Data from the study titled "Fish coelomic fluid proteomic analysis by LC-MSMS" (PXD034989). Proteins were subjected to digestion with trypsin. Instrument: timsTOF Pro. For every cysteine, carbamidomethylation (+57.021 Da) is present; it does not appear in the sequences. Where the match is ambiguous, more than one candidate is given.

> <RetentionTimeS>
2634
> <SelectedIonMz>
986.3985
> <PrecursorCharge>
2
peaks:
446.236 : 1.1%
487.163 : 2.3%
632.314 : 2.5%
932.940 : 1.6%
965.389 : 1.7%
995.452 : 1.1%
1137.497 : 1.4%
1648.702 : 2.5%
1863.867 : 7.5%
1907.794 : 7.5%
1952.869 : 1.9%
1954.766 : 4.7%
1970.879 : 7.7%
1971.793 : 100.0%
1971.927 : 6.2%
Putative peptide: CYYFSNDKM[Oxidation]DWPSSR
Probability: 0.90
Calculated monoisotopic mass: 1970.7927 Da
Precursor mass error: -5.2 ppm
Share of listed intensity explained: 73%
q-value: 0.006
Neutral mass: 1970.782 Da
Peak annotations: 446.236 y4, 487.163 b3, 632.314 y5, 1137.497 y9, 1648.702 y13, 1971.793 precursor